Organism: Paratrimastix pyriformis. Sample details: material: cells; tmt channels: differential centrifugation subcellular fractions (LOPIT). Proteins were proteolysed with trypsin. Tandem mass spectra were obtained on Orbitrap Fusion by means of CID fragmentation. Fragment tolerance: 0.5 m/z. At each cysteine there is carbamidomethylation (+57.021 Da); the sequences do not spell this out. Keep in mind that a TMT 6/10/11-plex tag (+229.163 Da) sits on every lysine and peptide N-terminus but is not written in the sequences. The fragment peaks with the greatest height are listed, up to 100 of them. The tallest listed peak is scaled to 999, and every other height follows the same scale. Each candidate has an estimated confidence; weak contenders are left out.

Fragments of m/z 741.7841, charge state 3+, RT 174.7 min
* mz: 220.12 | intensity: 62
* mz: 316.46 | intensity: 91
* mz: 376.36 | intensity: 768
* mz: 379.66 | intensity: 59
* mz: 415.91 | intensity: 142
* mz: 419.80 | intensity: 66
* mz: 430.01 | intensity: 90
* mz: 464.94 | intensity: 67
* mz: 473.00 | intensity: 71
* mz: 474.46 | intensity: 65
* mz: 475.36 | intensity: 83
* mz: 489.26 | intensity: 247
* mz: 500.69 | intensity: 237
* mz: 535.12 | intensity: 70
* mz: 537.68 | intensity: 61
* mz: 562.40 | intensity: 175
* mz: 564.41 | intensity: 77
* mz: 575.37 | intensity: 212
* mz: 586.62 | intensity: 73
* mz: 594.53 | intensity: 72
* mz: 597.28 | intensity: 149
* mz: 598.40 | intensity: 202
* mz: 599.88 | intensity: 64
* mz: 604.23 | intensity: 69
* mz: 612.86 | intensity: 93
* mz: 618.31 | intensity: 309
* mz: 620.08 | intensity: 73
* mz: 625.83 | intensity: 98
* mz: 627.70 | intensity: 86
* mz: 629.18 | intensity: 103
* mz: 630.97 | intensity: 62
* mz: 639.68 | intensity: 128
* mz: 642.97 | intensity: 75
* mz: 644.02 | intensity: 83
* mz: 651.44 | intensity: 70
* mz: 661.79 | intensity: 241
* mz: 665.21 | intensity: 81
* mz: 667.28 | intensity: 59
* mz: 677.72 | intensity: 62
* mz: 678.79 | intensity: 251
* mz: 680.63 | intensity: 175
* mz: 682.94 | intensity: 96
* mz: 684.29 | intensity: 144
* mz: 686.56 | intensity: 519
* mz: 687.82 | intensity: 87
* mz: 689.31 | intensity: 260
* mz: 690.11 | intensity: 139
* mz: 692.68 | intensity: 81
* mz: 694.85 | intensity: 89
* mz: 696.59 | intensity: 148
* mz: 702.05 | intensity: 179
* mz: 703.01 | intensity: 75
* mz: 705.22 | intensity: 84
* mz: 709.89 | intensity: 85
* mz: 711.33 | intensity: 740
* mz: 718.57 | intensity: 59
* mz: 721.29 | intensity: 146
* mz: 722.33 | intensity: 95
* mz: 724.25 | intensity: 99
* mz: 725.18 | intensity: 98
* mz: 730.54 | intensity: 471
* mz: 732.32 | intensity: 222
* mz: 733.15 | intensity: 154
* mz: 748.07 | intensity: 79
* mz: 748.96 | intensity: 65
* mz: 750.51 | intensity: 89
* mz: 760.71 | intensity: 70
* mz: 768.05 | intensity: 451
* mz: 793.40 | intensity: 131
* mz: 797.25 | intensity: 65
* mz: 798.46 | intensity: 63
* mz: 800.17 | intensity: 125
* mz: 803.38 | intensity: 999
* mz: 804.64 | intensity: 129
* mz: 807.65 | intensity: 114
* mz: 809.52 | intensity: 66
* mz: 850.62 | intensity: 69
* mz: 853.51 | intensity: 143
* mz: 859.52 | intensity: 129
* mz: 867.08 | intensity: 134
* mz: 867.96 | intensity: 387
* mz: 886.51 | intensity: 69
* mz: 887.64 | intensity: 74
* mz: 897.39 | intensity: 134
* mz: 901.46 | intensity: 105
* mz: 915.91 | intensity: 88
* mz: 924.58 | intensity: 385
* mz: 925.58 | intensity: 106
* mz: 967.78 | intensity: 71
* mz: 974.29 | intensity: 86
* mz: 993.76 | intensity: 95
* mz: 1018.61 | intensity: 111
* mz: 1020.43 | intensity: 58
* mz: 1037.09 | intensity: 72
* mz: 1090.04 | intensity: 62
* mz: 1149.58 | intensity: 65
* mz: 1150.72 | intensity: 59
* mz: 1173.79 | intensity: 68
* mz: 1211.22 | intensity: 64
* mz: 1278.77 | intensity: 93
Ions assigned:
ion	m/z
y1 +K	376.36
y2 +L	489.26
y3 +E	618.31
y4 +A	689.31
y6 +VL	901.46
b4	684.29
b8^2	562.40
b10^2 +AQ	661.79
b11^2 +V	711.33
b12^2 +L	768.05
b13^2 +A	803.38
b14^2 +E	867.96
b15^2 +L	924.58
Best match: LLVEDPNIAQVLAELK 90%
Modifications: only the fixed ones
Formula: C96[13C]8H177N21[15N]2O29
Error: +0.6 ppm
Species: Paratrimastix pyriformis
Neutral mass: 2222.330 Da